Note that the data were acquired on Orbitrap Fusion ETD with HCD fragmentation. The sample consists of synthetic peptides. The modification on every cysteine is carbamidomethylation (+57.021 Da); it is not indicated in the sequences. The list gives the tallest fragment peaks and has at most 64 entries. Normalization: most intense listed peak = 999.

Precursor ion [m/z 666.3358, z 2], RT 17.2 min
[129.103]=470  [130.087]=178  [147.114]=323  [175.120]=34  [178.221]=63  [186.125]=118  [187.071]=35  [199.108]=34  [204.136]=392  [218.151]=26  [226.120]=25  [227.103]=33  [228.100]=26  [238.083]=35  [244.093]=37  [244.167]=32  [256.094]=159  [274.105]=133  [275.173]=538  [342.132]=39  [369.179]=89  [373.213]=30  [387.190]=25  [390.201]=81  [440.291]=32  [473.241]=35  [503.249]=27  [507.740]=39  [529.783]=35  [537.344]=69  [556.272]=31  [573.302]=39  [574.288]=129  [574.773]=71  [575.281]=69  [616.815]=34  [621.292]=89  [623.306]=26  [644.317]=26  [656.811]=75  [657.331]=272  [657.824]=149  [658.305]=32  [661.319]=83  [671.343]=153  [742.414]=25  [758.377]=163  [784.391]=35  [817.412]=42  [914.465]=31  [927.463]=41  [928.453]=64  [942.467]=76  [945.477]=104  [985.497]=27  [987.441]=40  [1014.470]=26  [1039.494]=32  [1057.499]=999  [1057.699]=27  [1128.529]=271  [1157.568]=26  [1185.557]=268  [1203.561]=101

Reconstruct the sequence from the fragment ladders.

In neutral form, the 2+ precursor at m/z 666.3358 has a mass of 1330.657 Da.

y series, C-terminal end first, starting from the mass of water plus a proton (19.018):
y1 147.114: +128.096 = K
y2 204.136: +57.022 = G
y3 275.173: +71.037 = A
y4 390.201: +115.028 = D
y6 574.288: +184.087 = perhaps P + S (order unknown)
y7 661.319: +87.031 = S
y8 817.412: +156.093 = R
y9 945.477: +128.065 = Q
Delta (MH+ - last y): 386.19 = a gap, not read here

The b series goes from the N-terminus, and its starting value is a proton (1.007):
b? 187.071: +186.064 = perhaps W, or A + D, or E + G (order unknown)
b? 274.105: +87.034 = S
b? 387.190: +113.085 = L/I
b? 671.343: +284.153 = perhaps Q + R (order unknown)
b? 758.377: +87.034 = S
b? 942.467: +184.090 = perhaps P + S (order unknown)
b? 1057.499: +115.032 = D
b? 1128.529: +71.030 = A
b? 1185.557: +57.028 = G
The gap from the last b ion to the whole peptide (MH+, less water) is 128.10, which corresponds to K

The steps fix [186.064 Da]SLQRS[184.090 Da]DAGK, where a mass stands for residues that they leave open. Read L as L or I.

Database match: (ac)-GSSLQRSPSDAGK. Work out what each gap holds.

186.064: (ac)-GS, 186.064 by calculation
184.090: PS, 184.085 by calculation
Peptide mass: 1330.648 Da (calculated).

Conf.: highly likely
Peak labels: 147.11 is y1 +K, 204.14 is y2 +G, 275.17 is y3 +A, 390.20 is y4 +D, 574.29 is y6 +PS, 661.32 is y7 +S, 817.41 is y8 +R, 945.48 is y9 +Q, 473.24 is y9^2+, 529.78 is y10^2+ +L, 573.30 is y11^2+ +S, 616.82 is y12^2+ +S, 187.07 is b2 +(ac)-GS, 274.11 is b3 +S, 387.19 is b4 +L, 671.34 is b6 +QR, 758.38 is b7 +S, 942.47 is b9 +PS, 1057.50 is b10 +D, 1128.53 is b11 +A, 1185.56 is b12 +G, 129.10 is y1-H2O, 130.09 is y1-NH3, 186.13 is y2-H2O, 556.27 is y6-H2O, 927.46 is y9-H2O, 928.45 is y9-NH3, 256.09 is b3-H2O, 369.18 is b4-H2O, 1039.49 is b10-H2O, 914.47 is a9, 1157.57 is a12, 657.33 is p-H2O^2+, 657.82 is p-NH3^2+, 244.09 is DAG internal, 575.28 is y6 iso1